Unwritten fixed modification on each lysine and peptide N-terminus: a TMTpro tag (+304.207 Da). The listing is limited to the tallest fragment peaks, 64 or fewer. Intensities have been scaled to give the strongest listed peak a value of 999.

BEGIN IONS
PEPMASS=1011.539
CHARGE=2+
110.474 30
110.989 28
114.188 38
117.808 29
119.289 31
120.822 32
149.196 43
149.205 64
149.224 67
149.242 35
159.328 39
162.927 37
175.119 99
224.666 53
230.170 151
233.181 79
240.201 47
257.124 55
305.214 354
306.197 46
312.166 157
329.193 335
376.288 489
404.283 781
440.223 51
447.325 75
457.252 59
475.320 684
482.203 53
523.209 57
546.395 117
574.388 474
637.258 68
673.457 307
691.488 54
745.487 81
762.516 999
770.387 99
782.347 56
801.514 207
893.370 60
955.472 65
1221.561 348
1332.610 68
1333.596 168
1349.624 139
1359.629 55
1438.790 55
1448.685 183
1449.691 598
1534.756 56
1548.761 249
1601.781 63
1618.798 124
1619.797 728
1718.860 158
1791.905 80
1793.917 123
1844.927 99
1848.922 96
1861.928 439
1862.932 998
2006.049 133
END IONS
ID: no reliable match
Measured neutral mass: 2021.063 Da

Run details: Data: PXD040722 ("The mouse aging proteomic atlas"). Taxon: Mus musculus. Experimental condition: strain: C57BL/6J; genotype: wild type; mixed in run: ages 6, 15, 24 and 30 months. The protease used was trypsin. Instrument for these spectra: Orbitrap Fusion Lumos.